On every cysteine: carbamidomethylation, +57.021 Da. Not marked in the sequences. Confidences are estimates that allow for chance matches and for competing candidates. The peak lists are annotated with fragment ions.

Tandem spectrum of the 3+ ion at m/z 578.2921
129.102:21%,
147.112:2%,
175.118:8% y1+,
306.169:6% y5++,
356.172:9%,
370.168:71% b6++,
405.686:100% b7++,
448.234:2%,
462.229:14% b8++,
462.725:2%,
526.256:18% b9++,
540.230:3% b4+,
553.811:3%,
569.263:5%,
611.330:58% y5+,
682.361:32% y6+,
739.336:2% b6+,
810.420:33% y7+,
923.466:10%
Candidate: RMDHAQALQAPTTHR (99%)
PTMs: none
Molecular formula: C71H117N27O22S
Error: -2.4 ppm
Intensity explained: 86%
Bond coverage: 7 of 14
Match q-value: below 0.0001
From protein: Phosphoglucomutase (pgm, Q88GY7)
Protein positions: 191-205
Observed mass: 1731.854 Da

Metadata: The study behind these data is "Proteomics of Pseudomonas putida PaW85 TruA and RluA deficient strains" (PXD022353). Taxonomy: Pseudomonas putida KT2440. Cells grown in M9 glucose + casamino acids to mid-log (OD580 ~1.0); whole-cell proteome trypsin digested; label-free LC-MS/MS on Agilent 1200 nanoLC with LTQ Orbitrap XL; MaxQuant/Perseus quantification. The sample: strain: PaW85 (KT2440 isogenic); material: whole cells; genotype: truA deletion; medium: M9 glucose + casamino acids; time: mid-log phase. Digestion: trypsin. Spectrometer: LTQ Orbitrap XL.